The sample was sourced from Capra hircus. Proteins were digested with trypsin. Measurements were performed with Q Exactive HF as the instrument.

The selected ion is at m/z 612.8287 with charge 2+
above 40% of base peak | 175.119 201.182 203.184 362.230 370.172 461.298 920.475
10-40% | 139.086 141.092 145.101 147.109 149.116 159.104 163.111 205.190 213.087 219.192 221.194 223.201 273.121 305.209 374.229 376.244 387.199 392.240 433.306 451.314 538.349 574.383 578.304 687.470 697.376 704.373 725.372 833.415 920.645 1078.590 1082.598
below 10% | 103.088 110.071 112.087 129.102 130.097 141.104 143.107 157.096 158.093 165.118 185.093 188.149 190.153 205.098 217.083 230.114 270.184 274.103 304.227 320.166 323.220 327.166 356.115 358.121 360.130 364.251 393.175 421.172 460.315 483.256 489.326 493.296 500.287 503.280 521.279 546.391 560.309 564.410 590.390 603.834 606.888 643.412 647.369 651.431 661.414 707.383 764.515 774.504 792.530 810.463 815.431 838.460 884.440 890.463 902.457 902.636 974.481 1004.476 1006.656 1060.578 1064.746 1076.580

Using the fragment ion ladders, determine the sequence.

The precursor has m/z 612.8287 and charge 2+, which gives a neutral mass of 1223.643 Da.

y-ion ladder, read starting at the C-terminus, from H2O plus a proton (19.018):
y1 175.119: +156.101 = R
y3 387.199: +212.080 = a gap that may be D + P (this step gives no order)
y4 500.287: +113.088 = L/I
y6 704.373: +204.086 = a gap that may be F + G (this step gives no order)
y7 833.415: +129.042 = E
The whole peptide (MH+) lies 391.24 above the last y ion, matching S with the terminal +304.21

The b series is read from the N-terminus and starts from a proton (1.007):
b1 392.240: +391.233 = S with the terminal +304.21
b2 521.279: +129.039 = E
b3 578.304: +57.025 = G
b4 725.372: +147.068 = F
b5 838.460: +113.088 = L/I
Last b ion to MH+ minus water: 368.18 = an open gap

Reading, N- to C-terminus: [+304.2054]-SEGFL(212.080 Da)R (unresolved stretches are given as masses). L = Leu or Ile.

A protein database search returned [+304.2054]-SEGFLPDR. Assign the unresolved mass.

The gap of 212.080 is PD, calculated 212.080.
The whole peptide comes to 1223.645 Da, against 1223.643 measured.

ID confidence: very high
Explained peaks:
  112.09 R-NH3 immonium
  158.09 y1-NH3+
  175.12 y1+
  273.12 y2-NH3+
  364.25 a1+
  370.17 y3-NH3+
  387.20 y3+
  392.24 b1+
  483.26 y4-NH3+
  493.30 a2+
  500.29 y4+
  503.28 b2-H2O+
  521.28 b2+
  560.31 b3-H2O+
  578.30 b3+
  603.83 precursor-H2O++
  697.38 a4+
  704.37 y6+
  725.37 b4+
  810.46 a5+
  833.42 y7+
  838.46 b5+